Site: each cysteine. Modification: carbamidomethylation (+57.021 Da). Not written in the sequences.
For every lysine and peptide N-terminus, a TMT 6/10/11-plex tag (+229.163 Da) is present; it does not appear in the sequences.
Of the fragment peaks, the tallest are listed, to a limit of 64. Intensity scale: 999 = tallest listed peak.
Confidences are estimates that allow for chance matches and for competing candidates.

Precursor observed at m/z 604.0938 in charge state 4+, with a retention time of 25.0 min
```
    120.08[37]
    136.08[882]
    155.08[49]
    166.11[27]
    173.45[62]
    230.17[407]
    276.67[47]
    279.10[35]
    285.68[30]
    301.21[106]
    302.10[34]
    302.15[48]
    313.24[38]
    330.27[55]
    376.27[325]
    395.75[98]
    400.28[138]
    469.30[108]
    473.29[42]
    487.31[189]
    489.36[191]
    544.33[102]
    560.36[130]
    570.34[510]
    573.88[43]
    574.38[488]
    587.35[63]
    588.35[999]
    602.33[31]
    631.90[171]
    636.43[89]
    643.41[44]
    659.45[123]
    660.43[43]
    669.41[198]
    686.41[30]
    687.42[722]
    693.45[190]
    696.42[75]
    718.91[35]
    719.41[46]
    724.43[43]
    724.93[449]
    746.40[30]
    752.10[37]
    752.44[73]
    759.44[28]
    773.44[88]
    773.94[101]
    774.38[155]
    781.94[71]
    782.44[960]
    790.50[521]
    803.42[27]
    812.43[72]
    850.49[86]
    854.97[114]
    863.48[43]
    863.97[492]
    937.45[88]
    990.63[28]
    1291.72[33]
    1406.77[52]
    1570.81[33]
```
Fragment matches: 120.08 = immonium F, 136.08 = immonium Y, 155.08 = internal PG, 230.17 = intact tag, 279.10 = internal YN(+0.98), 301.21 = b1, 302.10 = internal N(+0.98)GE, 302.15 = internal PGF, 376.27 = y1, 395.75 = y5^2, 400.28 = b2, 469.30 = b3-H2O, 487.31 = b3, 489.36 = y2, 560.36 = a4, 570.34 = b4-H2O, 574.38 = y6^2, 588.35 = b4, 602.33 = internal EDK, 631.90 = y7^2, 636.43 = y3, 669.41 = b5-H2O, 687.42 = b5, 693.45 = y4, 696.42 = y8^2, 724.93 = y9^2, 773.44 = y10-H2O^2, 773.94 = y10-NH3^2, 782.44 = y10^2, 790.50 = y5, 803.42 = b11-H2O^2, 812.43 = b11^2, 850.49 = b6, 854.97 = y11-H2O^2, 863.97 = y11^2
Top hit: AVSTVYN(+0.98)GEDKPGFLK
Est. probability: 0.99
Mods: deamidation on N7; Elemental formula: C102[13C]12H180N21[15N]3O32; Mass error: -2.0 ppm; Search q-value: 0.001; Measured neutral mass: 2412.346 Da; Stretches of unproven order: none

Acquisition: The biological source of the sample is Arabidopsis thaliana. Protease used: trypsin. Measured on Q Exactive (HCD).